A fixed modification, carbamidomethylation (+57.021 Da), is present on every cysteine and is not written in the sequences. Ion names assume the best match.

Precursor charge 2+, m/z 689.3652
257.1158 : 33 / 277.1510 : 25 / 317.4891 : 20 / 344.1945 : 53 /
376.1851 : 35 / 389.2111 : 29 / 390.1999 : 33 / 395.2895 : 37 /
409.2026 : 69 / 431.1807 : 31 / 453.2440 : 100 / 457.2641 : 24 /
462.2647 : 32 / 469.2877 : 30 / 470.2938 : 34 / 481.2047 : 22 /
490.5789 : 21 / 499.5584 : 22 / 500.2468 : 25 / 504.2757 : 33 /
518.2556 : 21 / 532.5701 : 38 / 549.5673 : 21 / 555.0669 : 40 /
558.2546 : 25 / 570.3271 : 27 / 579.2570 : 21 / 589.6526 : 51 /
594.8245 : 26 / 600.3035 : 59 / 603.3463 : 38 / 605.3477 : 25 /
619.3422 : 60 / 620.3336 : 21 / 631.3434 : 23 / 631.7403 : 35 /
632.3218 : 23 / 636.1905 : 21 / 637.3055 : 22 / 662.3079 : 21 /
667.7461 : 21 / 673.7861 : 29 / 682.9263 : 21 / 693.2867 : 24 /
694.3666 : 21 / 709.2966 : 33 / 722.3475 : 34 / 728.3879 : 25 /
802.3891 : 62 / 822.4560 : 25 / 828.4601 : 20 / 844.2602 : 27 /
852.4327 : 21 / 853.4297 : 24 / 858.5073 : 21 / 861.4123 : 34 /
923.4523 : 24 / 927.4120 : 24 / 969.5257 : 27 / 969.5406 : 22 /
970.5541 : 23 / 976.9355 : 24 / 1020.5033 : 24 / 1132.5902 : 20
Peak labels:
* 389.2111 = b(3)
* 409.2026 = y(3)
* 500.2468 = b(4)-H2O
* 504.2757 = y(4)-H2O
* 518.2556 = b(4)
* 603.3463 = a(5)
* 619.3422 = y(5)
* 631.3434 = b(5)
* 969.5406 = b(8)
* 1132.5902 = b(9)
Suggested sequence: LFQELQPLYLN - 0.75

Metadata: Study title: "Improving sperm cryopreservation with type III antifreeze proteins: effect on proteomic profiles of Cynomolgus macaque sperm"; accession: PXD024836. Sample conditions: organism: Macaca fascicularis; material: sperm. The protein sample was treated with trypsin for digestion. Tandem mass spectra were obtained on timsTOF Pro.